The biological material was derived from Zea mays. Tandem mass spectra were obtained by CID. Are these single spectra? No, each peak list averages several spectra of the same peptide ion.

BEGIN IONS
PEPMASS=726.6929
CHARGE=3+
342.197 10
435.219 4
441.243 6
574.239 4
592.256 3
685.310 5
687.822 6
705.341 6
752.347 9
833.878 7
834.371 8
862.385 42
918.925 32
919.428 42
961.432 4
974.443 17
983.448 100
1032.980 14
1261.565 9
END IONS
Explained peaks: 983.448: y(16)++, 919.428: y(15)++ isotope, 862.385: y(14)++, 918.925: y(15)++, 974.443: y(16)-H2O++, 1032.980: y(17)++, 342.197: b(3), 1261.565: y(10), 752.347: y(12)++, 834.371: y(13)++ isotope, 833.878: y(13)++, 687.822: y(11)++, 441.243: y(3), 685.310: y(5)
Match: LVELGYEIGDKEFEDFFK
Est. probability: 0.99
Cleavages seen: 10 of 17 | Order not shown by the fragments: G9-F13, E14-D15, F16-K18